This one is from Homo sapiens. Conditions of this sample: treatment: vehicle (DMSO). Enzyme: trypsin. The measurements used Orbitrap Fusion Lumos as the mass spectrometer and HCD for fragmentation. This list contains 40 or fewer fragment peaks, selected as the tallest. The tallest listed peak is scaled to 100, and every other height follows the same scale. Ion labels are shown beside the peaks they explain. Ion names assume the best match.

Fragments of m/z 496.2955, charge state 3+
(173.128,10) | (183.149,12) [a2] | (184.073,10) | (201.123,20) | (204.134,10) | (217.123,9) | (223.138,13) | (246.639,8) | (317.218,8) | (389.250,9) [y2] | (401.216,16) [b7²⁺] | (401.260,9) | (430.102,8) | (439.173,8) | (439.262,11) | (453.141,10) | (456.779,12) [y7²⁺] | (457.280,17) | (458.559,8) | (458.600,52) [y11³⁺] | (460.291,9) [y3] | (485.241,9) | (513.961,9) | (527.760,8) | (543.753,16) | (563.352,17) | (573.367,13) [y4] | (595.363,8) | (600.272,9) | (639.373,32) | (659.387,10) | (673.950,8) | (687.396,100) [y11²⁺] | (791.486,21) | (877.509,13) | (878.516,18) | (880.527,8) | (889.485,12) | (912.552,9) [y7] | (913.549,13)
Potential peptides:
  LPNIHPELLAK[+114.0429]K, probability 0.85
  LPNIHPELLAKK[+114.0429], probability 0.10
Modifications: a diglycine remnant of ubiquitin on K11; Molecular formula: C68H115N19O18; Mass error: -1.4 ppm; Explained intensity: 39%; Termini: one end was not made by the enzyme; Order not fixed by the main ion series: P2-H5, P6-E7, K11-K12